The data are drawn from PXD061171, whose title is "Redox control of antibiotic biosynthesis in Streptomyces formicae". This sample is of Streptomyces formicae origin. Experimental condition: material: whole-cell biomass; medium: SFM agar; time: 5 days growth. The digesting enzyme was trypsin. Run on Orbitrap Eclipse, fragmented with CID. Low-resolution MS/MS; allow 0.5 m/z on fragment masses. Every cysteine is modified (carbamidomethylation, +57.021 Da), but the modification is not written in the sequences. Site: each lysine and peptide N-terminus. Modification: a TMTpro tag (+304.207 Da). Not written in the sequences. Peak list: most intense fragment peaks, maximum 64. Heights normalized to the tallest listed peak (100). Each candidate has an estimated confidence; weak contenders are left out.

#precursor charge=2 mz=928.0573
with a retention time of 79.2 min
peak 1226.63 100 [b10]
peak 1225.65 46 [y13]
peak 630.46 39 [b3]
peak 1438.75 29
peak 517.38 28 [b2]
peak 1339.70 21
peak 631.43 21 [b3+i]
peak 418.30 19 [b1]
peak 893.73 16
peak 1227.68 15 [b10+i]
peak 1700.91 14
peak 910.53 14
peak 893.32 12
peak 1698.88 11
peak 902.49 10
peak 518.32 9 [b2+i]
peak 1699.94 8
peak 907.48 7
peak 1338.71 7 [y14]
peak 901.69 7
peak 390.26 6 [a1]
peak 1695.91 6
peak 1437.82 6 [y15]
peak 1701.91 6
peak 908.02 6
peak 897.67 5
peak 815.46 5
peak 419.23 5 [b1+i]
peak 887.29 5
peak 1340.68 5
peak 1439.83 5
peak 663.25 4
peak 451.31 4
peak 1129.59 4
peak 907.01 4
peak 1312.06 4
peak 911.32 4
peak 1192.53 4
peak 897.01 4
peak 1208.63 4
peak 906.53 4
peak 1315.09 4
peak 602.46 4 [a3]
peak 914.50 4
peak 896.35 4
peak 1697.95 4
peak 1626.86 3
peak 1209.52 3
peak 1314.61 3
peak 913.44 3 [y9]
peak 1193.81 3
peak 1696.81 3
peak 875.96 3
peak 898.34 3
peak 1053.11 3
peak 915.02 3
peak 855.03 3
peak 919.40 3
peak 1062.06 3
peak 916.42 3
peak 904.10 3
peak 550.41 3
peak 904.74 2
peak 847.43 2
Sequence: IVIPGGTGQVGAVLNR
How sure: high
Runners-up: n/a
Chemical formula: C76[13C]7H144N22[15N]2O23
Bonds covered: 5 of 15
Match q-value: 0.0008
From protein: Cell division inhibitor (KY5_8095c, A0A291QNL2)
Residues: 3-18